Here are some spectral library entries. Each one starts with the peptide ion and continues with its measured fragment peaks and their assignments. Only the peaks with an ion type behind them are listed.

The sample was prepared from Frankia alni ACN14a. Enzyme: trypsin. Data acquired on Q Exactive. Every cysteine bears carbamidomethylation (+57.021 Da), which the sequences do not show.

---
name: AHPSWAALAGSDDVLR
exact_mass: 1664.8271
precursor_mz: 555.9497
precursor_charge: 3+
mz_array: [761.379, 721.342, 832.416, 175.119, 650.300, 502.299, 704.357, 209.104, 387.272, 617.327, 513.246, 157.133, 442.207, 361.175, 945.505, 693.350, 288.203, 703.330, 185.128, 743.369, 325.656, 372.186, 185.093, 814.412, 371.170, 129.066, 579.269, 159.092, 157.097, 417.718, 235.119, 158.093, 375.116, 181.109, 353.162, 271.177, 143.082]
intensity_array: [100, 73, 61, 36, 26, 25, 23, 20, 20, 15, 10, 10, 9, 9, 9, 9, 8, 7, 7, 7, 6, 6, 6, 5, 5, 5, 4, 4, 4, 4, 4, 4, 4, 4, 3, 3, 3]
label: ["y7", "b7", "y8", "y1", "b6", "y4", "y6", "b2", "y3", "y5", "internal PSWAA", "internal AL-CO", "internal PSWA", "b7++", "y9", "a7", "y2", "b7-H2O", "internal AL", "y7-H2O", "b6++", "y7-H2O++", "internal PS", "y8-H2O", "internal PSW", "internal AG", "b5", "imm. W", "internal PS-CO", "b8++", "internal HP", "y1-NH3", "internal GSDD", "a2", "internal PSW-H2O", "y2-NH3", "internal AA"]
Match probability: 99%

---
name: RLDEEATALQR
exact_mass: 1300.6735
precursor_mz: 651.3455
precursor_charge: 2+
mz_array: [642.831, 175.119, 385.220, 917.469, 642.338, 1127.576, 886.427, 999.512, 1145.581, 157.108, 286.151, 788.425, 101.071, 659.382, 112.087, 1032.498, 1099.578, 514.264, 434.711, 158.092, 815.390, 270.192, 242.150, 858.436, 714.341, 399.236, 303.177]
intensity_array: [100, 54, 35, 33, 19, 18, 16, 16, 14, 12, 12, 11, 9, 9, 9, 8, 6, 4, 3, 3, 3, 3, 3, 3, 3, 2, 2]
label: ["precursor-NH3++", "y1", "b3", "y8", "precursor-H2O++", "b10", "b8", "b9", "y10", "y1-H2O", "y2-NH3", "y7", "imm. Q", "y6", "imm. R-NH3", "y9", "a10", "b4", "b8-H2O++", "y1-NH3", "b7", "b2", "internal LQ", "a8", "b6", "y3-NH3", "y2"]
Match probability: 99%

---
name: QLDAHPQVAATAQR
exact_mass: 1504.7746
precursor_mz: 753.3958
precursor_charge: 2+
mz_array: [941.517, 744.884, 744.391, 110.072, 548.247, 565.272, 175.119, 617.338, 539.792, 1078.577, 471.262, 547.262, 537.280, 209.104, 530.786, 844.459, 410.202, 1264.640, 716.404, 339.168, 575.308, 632.823, 214.155, 428.214, 1149.615, 340.152, 181.109, 357.179, 546.300, 324.131, 924.493, 226.119, 475.263, 242.151, 689.367, 872.430, 773.353]
intensity_array: [100, 46, 23, 20, 13, 11, 9, 8, 7, 7, 6, 6, 6, 6, 5, 5, 5, 4, 4, 4, 4, 4, 3, 3, 3, 3, 3, 3, 3, 2, 2, 2, 2, 2, 2, 2, 2]
label: ["y9", "precursor-NH3++", "precursor-H2O++", "imm. H", "b5-NH3", "b5", "y1", "y6", "y10++", "y10", "y9++", "b5-H2O", "a5", "internal AH", "y10-H2O++", "y8", "b4-H2O", "y12", "y7", "b3-H2O", "y11++", "y12++", "a2", "b4", "y11", "b3-NH3", "internal AH-CO", "b3", "y5", "internal DAH", "y9-NH3", "internal PQ", "y4", "b2", "y13++", "b8-NH3", "b7-NH3"]
Match probability: 99%